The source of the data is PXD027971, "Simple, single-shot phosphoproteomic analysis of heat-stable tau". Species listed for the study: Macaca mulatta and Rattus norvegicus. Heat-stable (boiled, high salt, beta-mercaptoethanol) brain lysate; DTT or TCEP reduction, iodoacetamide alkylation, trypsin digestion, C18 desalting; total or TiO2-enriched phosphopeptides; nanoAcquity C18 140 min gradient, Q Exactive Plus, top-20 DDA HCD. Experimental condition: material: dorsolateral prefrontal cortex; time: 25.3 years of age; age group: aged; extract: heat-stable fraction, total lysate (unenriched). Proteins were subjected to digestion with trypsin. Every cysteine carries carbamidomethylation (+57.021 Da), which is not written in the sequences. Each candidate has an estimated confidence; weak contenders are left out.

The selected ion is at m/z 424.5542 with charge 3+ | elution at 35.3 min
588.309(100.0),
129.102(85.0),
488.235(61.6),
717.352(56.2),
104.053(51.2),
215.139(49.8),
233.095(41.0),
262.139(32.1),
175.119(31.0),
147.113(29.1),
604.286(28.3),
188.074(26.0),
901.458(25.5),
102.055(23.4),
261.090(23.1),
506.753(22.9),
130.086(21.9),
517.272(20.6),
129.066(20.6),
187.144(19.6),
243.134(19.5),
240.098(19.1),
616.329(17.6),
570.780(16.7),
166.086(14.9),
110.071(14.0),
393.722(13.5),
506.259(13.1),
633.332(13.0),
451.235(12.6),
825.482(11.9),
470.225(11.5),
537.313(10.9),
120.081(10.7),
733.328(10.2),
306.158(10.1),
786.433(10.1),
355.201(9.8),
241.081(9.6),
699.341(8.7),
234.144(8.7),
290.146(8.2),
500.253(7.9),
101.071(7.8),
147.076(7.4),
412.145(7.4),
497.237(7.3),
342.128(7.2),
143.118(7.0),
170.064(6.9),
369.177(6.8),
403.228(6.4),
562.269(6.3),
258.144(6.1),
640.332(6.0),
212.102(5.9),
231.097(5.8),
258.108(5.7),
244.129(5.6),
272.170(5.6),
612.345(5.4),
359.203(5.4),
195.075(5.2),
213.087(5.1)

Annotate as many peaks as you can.
147.11 is y1 +K; 262.14 is y2 +D; 488.24 is y4 +PE; 616.33 is y5 +K; 786.43 is y7 +GI; 393.72 is y7^2+; 901.46 is y8 +D; 451.24 is y8^2+; 243.13 is b2 +IE; 129.10 is y1-H2O; 130.09 is y1-NH3; 244.13 is y2-H2O; 470.23 is y4-H2O; 506.26 is y9-H2O^2+; 506.75 is y9-NH3^2+; 570.78 is y10-H2O^2+; 215.14 is a2; 342.13 is internal PED; 101.07 is Imm-Q; 102.06 is Imm-E

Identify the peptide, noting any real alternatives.
IEQDGIKPEDK
Posterior probability: 0.99
Competing matches: nothing close